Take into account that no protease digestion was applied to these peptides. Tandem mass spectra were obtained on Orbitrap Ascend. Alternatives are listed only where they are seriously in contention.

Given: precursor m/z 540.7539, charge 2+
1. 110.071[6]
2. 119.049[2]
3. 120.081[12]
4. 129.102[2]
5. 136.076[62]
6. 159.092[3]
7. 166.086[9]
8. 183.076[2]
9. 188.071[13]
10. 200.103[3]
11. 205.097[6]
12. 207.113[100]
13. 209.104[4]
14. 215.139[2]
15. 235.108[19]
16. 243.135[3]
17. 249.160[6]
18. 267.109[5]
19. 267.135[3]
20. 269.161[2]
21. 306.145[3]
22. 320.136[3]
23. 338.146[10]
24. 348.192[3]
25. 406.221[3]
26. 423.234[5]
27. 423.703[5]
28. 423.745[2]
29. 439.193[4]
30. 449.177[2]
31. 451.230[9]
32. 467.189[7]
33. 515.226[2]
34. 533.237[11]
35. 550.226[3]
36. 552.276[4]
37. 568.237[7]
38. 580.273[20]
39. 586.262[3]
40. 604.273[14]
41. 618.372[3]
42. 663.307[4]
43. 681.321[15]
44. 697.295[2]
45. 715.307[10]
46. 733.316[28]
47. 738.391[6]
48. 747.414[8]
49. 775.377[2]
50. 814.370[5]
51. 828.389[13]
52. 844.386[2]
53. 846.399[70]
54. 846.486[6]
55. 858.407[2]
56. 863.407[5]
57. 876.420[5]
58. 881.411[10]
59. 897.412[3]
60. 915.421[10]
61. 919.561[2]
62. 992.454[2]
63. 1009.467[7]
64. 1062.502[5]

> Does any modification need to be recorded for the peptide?
None.

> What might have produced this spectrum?
AYLEAHETF
Assignment confidence: 99%
Not ruled out: -

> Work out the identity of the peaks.
y1 (166.086) | y2 (267.135) | y4 (533.237) | y5 (604.273) | y6 (733.316) | y7 (846.399) | y7²⁺ (423.703) | y8 (1009.467) | b2 (235.108) | b3 (348.192) | b7 (814.370) | b8 (915.421) | y4-H2O (515.226) | y5-H2O (586.262) | y6-H2O (715.307) | y7-H2O (828.389) | b8-H2O (897.412) | a2 (207.113) | internal-AH (209.104) | internal-LE-CO (215.139) | internal-LE (243.135) | internal-HE (267.109) | internal-EAH-H2O (320.136) | internal-EAH (338.146) | internal-AHET (439.193) | internal-LEAH (451.230) | internal-EAHE (467.189) | imm. H (110.071) | imm. F (120.081) | imm. Y (136.076)

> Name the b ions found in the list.
b2, b3, b7 and b8.